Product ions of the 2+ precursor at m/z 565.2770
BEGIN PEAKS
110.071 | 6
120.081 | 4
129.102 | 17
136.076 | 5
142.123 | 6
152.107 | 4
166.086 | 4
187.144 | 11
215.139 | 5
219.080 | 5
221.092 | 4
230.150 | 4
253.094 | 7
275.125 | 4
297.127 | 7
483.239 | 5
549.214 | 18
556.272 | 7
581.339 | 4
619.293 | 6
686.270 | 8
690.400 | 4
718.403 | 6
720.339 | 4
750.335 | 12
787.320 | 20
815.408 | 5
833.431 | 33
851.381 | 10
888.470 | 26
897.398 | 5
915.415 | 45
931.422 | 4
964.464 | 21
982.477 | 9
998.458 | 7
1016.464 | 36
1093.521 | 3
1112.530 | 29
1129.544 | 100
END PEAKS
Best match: LTKTHHDMF (prob. 99%)
Calculated mass: 1128.5386 Da
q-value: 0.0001
Source protein: Hypoxia-inducible factor 1-alpha (HIF1A, Q16665)
Organism: Homo sapiens
Stretches of unproven order: none
Identified fragments: y1 166.086, y2 297.127, y4 549.214, y5 686.270, y6 787.320, y7 915.415, y8 1016.464, b2 215.139, b5 581.339, b6 718.403, b7 833.431, b8 964.464, y7-18 897.398, y8-18 998.458, a2 187.144, parent-18(2+) 556.272, parent 1129.544, internal TK 230.150, internal HD 253.094, internal HH 275.125, immonium H 110.071, immonium F 120.081

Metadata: Sample species: Homo sapiens. Frozen tumour tissue was homogenised and lysed in CHAPS. MHC I complexes were immunoprecipitated with W6/32, eluted with acid and peptides desalted on C18 stage tips. Runs used a nanoLC Aurora 25 cm C18 column with a 106 min gradient on an Orbitrap Ascend in DDA mode. Sample details: material: primary tumor tissue (colon); clinical group: colorectal adenocarcinoma; extract: HLA class I peptides (W6/32 immunoprecipitation). Digestion enzyme: none used. Note that the instrument was Orbitrap Ascend.